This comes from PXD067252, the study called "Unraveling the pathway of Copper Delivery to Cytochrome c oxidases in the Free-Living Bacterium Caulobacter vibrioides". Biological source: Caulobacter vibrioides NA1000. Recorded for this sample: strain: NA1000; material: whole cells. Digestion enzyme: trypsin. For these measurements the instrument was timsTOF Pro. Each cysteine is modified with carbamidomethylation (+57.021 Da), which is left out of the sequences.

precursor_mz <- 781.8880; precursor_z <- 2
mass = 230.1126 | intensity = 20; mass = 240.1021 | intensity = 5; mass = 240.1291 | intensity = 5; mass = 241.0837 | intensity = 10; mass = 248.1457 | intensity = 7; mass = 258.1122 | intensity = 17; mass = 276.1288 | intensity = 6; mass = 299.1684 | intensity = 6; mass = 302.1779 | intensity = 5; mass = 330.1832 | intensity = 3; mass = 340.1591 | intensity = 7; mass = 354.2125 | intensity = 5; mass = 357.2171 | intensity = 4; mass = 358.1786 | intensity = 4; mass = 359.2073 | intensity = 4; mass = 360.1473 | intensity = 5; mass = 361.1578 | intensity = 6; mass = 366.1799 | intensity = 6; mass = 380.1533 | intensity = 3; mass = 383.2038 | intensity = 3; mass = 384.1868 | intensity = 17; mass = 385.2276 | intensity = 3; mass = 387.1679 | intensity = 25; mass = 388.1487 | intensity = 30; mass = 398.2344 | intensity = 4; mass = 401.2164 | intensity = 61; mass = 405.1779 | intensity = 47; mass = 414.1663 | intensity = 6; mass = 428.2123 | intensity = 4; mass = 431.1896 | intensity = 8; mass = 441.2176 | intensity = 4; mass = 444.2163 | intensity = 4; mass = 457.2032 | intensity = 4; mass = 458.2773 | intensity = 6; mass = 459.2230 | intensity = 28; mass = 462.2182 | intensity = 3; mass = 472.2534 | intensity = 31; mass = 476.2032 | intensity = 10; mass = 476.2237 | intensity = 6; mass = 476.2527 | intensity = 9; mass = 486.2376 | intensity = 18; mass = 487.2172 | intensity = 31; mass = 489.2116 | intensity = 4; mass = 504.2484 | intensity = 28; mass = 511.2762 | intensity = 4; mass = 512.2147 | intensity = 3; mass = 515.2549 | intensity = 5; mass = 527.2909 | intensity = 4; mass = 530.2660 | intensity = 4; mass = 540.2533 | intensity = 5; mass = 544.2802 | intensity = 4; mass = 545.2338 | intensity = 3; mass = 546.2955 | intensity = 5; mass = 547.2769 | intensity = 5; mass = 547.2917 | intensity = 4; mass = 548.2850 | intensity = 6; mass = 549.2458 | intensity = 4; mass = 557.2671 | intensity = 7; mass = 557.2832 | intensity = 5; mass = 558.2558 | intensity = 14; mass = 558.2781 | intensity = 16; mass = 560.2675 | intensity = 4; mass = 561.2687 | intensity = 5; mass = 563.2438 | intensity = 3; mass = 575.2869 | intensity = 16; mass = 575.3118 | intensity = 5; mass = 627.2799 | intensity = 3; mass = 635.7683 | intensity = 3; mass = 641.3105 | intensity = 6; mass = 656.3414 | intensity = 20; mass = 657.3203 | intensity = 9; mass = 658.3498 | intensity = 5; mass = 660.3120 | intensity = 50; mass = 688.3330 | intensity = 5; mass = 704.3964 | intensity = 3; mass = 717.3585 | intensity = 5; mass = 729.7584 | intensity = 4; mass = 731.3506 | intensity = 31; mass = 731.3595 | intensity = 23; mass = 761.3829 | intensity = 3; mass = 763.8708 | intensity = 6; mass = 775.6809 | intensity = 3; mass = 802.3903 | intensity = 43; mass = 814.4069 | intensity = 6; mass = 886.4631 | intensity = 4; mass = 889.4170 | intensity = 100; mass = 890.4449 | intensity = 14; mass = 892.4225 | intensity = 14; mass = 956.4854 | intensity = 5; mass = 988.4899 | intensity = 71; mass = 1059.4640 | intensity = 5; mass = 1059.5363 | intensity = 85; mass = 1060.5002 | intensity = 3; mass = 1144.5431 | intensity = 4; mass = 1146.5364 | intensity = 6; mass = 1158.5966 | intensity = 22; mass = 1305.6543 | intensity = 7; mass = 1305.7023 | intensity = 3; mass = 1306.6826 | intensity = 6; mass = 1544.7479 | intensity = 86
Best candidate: QEFVAVSAAGMAPER
Estimated confidence: 99%
Mods: none; Formula: C67H107N19O22S; Calculated monoisotopic mass: 1561.7559 Da; Error: +3.6 ppm; Backbone bonds with an ion: 10 of 14; Source protein: Nitrogen assimilation regulatory protein ntrX (ntrX, A0A0H3C963); Species: Caulobacter vibrioides; Measured neutral mass: 1561.761 Da
Assigned peaks: 401.22 [y3], 472.25 [y4], 660.31 [y6], 731.35 [y7], 366.18 [y7(2+)], 802.39 [y8], 889.42 [y9], 988.49 [y10], 1059.54 [y11], 530.27 [y11(2+)], 1158.60 [y12], 1305.65 [y13], 258.11 [b2], 405.18 [b3], 504.25 [b4], 575.29 [b5], 761.38 [b7], 383.20 [y3-H2O], 384.19 [y3-NH3], 240.10 [b2-H2O], 241.08 [b2-NH3], 387.17 [b3-H2O], 388.15 [b3-NH3], 486.24 [b4-H2O], 487.22 [b4-NH3], 557.27 [b5-H2O], 558.26 [b5-NH3], 656.34 [b6-H2O], 657.32 [b6-NH3], 814.41 [b8-H2O], 1144.54 [b12-H2O], 230.11 [a2], 476.25 [a4], 547.29 [a5], 357.22 [int(VAVS)]